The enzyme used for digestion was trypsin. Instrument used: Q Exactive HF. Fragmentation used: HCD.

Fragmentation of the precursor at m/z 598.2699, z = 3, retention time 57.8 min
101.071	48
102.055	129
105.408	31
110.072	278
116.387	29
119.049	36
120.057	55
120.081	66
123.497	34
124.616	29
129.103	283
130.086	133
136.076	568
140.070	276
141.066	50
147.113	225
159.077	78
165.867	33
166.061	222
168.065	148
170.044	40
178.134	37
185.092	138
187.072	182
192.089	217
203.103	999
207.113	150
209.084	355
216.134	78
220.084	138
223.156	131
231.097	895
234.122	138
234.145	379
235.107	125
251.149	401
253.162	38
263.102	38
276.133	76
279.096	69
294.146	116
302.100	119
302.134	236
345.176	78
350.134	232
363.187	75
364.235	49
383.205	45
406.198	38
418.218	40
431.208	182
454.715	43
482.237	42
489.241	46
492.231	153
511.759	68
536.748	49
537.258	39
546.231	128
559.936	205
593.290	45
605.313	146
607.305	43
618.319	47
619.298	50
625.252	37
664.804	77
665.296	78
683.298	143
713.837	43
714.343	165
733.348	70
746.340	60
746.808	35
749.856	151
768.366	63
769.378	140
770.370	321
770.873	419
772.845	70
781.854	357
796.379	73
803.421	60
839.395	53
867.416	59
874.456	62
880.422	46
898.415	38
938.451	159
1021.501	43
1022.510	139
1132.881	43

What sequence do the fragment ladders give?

The precursor m/z of 598.2699 at charge 3+ translates to a neutral mass of 1791.788 Da.

y series read C-terminus first; origin at water plus a proton (19.018):
y1 147.113: +128.095 = K
y2 294.146: +147.033 = M(+15.99)
y3 431.208: +137.062 = H
y4 546.231: +115.023 = D
y5 683.298: +137.067 = H
y6 796.379: +113.081 = L/I
y7 867.416: +71.037 = A
y8 938.451: +71.035 = A
Remaining mass between the last y ion and MH+: 854.34 = a gap, left open

Start at 1.007 (a proton) and follow the b series from the N-terminus:
b2 231.097: +230.090 = a gap that could be E + T, or M + V
b3 302.134: +71.037 = A

Across the two ladders, b 302.134 to the complement of y 938.451: 553.22 = a gap, left open

These steps get as far as [gap 230.090]A[gap 553.22]AALHDHM[Oxidation]K, leaving the gaps open. Read L as L or I.

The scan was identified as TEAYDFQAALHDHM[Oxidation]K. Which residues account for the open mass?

230.090: TE, 230.090 by calculation
553.22: YDFQ, 553.217 by calculation
Total: 1791.789 Da calculated, 1791.788 Da from the precursor.

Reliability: 0.99
What each peak is: 147.113 = y1+; 294.146 = y2+; 431.208 = y3+; 546.231 = y4+; 683.298 = y5+; 796.379 = y6+; 867.416 = y7+; 938.451 = y8+; 607.305 = y10++; 664.804 = y11++; 746.340 = y12++; 781.854 = y13++; 231.097 = b2+; 302.134 = b3+; 129.103 = y1-H2O+; 130.086 = y1-NH3+; 482.237 = y4-CH4SO+; 619.298 = y5-CH4SO+; 874.456 = y8-CH4SO+; 714.343 = y12-CH4SO++; 749.856 = y13-CH4SO++; 772.845 = y13-H2O++; 203.103 = a2+; 350.134 = int AYD; 101.071 = Imm-Q; 102.055 = Imm-E; 110.072 = Imm-H; 120.081 = Imm-F; 136.076 = Imm-Y
Probable co-eluting peptide: LHLRDEAGEYLEESK/3 at m/z 596.96, with 234.145 = y2+; 251.149 = b2+; 363.187 = y3+; 364.235 = b3+; 492.231 = y4+; 605.313 = y5+; 1021.501 = b9+